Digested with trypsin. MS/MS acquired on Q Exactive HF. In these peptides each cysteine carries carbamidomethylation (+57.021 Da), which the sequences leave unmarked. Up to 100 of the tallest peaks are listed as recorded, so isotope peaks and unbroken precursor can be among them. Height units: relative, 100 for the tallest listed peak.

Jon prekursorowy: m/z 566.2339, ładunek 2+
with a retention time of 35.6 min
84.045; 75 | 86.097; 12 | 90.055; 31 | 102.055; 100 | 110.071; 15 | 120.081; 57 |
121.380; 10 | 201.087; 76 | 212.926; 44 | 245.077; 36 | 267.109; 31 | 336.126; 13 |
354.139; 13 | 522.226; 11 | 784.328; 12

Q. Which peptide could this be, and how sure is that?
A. EHSPAFDEEA, 99%

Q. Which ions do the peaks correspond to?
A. y1 = 90.06; b2 = 267.11; b3 = 354.14; b5 = 522.23; b7 = 784.33; y2-H2O = 201.09; b3-H2O = 336.13; a1 = 102.06; DE internal = 245.08; imm(E-H2O) = 84.05; imm(H) = 110.07; imm(F) = 120.08

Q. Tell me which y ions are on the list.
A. y1.

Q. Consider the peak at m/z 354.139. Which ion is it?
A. That's b3 at m/z 354.139, in other words the first 3 residues (EHS), charge 1+.

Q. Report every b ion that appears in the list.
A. b2, b3, b5 and b7.